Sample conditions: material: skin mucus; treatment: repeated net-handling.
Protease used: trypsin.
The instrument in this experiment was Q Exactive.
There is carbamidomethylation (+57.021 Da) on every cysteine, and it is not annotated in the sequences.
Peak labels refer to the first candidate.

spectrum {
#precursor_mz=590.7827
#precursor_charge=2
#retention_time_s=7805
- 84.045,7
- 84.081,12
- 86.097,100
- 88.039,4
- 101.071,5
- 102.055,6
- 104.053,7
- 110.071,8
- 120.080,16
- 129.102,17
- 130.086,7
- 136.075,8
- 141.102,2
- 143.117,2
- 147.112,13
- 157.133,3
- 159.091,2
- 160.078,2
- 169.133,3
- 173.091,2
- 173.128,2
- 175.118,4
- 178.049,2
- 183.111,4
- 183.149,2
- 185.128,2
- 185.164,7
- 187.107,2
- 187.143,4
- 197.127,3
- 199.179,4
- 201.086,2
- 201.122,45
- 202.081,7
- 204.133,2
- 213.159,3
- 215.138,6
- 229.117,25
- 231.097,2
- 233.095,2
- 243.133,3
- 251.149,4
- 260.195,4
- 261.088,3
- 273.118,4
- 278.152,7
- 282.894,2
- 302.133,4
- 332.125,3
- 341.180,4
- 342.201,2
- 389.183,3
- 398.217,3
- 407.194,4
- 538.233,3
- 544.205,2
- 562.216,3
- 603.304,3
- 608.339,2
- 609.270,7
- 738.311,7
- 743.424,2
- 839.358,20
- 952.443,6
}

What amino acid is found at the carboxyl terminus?
Lysine (K)

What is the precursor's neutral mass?
Multiplying (m/z − 1.00728) by 2 gives a neutral mass of 1179.551 Da.

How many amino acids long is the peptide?
The peptide has 10 residues.

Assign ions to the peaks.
{"84.05": "Imm-E-H2O", "84.08": "Imm-K-NH3", "86.10": "Imm-L/I", "88.04": "a1", "102.06": "Imm-E", "104.05": "Imm-M", "129.10": "y1-H2O", "130.09": "y1-NH3", "147.11": "y1", "173.09": "internal EA-CO", "187.14": "internal IT-CO", "197.13": "internal IT-H2O", "201.09": "internal EA", "201.12": "a2", "215.14": "internal IT", "229.12": "b2", "231.10": "internal TE", "233.10": "internal ME-CO", "261.09": "internal ME", "278.15": "y2", "302.13": "internal TEA", "332.13": "internal EAM", "342.20": "b3", "389.18": "y3-H2O", "407.19": "y3", "538.23": "y4", "609.27": "y5", "738.31": "y6", "839.36": "y7", "952.44": "y8"}

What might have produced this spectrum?
DLITEAMEMK, probability 99%

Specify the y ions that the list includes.
y1, y2, y3, y4, y5, y6, y7 and y8.